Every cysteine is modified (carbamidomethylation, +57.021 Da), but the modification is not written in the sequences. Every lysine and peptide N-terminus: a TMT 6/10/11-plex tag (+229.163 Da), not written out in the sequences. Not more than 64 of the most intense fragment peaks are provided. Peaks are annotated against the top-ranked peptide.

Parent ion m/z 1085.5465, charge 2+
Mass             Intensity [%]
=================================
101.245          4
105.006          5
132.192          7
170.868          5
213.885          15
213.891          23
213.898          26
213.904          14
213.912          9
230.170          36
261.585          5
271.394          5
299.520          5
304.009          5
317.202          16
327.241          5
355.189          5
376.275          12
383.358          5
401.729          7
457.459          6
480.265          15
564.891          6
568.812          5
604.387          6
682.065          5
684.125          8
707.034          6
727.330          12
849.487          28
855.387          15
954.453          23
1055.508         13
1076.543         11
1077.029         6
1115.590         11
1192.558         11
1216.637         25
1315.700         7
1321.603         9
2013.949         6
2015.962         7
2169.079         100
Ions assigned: y1 +K at 376.275, y3 +VE at 604.387, y6 +GST at 849.487, y8 +HE at 1115.590, y9 +T at 1216.637, y10 +V at 1315.700, b1 +S at 317.202, b2 +Y at 480.265, b4 +SC at 727.330, b5 +Q at 855.387, b6 +V at 954.453, b7 +T at 1055.508, b8 +H at 1192.558, b9 +E at 1321.603, precursor-H2O²⁺ at 1076.543, precursor-NH3²⁺ at 1077.029, cleaved tag at 230.170
Peptide candidates: {"SYSCQVTHEGSTVEK": "99%"}
Modified residues: only the fixed ones | Calculated mass: 2169.0778 Da | Precursor error: +0.3 ppm | Bonds covered: 10 of 14 | Observed mass: 2169.078 Da | Order taken from the database: S3-C4, G10-T12, V13-E14

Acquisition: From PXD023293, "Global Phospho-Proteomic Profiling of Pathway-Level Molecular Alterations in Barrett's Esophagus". The sample was prepared from Homo sapiens. Sample conditions: material: esophageal biopsy; multiplexed: Barrett's esophagus, paired adjacent normal and non-Barrett's control biopsies. The digest was prepared with trypsin. The data come from Q Exactive HF-X. Note that fragments of known charge are reported as if singly charged.